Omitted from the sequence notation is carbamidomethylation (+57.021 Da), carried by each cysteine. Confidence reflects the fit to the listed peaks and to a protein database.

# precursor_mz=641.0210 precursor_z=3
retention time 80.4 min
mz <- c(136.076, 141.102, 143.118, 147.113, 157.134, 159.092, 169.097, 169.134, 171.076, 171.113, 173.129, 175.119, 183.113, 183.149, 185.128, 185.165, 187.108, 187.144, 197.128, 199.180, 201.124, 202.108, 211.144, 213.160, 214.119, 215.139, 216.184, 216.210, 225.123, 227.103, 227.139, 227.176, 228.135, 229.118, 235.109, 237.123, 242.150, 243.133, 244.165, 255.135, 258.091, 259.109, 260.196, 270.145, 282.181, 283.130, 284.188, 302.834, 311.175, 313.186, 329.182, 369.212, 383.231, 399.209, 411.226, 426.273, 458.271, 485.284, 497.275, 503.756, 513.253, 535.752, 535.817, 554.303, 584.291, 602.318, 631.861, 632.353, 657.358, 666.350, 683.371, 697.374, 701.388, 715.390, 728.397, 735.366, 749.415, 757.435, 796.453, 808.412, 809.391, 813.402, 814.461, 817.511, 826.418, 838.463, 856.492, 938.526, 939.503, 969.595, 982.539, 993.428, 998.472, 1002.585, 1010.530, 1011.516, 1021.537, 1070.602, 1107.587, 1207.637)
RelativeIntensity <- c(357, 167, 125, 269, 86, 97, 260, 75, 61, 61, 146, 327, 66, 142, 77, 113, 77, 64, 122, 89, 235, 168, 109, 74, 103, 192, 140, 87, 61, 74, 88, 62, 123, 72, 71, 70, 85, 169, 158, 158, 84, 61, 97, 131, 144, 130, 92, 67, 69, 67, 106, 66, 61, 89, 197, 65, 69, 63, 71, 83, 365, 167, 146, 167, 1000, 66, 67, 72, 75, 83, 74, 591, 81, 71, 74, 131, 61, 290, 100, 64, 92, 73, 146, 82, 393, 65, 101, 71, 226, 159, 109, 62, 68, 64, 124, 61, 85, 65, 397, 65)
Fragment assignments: 175.119 (y1); 399.209 (y3); 513.253 (y4); 584.291 (y5); 697.374 (y6); 826.418 (y7); 939.503 (y8); 1010.530 (y9); 1107.587 (y10); 554.303 (y10^2); 201.124 (b2); 602.318 (b6); 715.390 (b7); 814.461 (b8); 982.539 (b10); 808.412 (y7-H2O); 809.391 (y7-NH3); 183.113 (b2-H2O); 270.145 (b3-H2O); 369.212 (b4-H2O); 497.275 (b5-H2O); 796.453 (b8-H2O); 1207.637 (b12-NH3); 173.129 (a2); 282.181 (internal PAL); 329.182 (internal QSI); 411.226 (internal PALE)
Putative IDs: {"ISSVQSIVPALEIANAH[+15.9949]R": 0.75, "something else": 0.25}

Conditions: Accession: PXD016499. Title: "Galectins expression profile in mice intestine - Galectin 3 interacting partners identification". Sample source (organism): Mus musculus. The study asks whether glycolipid- and galectin-driven (GL-Lect) endocytosis operates in mouse intestinal enterocytes. Galectins in jejunum enterocyte lysates were enriched with lactose beads and identified by MS. His-tagged galectin-3 bound to jejunum (versus PBS alone) was pulled down with Ni-NTA to identify its binding partners. Recorded for this sample: strain: C57BL/6; material: jejunum enterocytes. For digestion, trypsin was used. For these spectra the fragmentation method was HCD.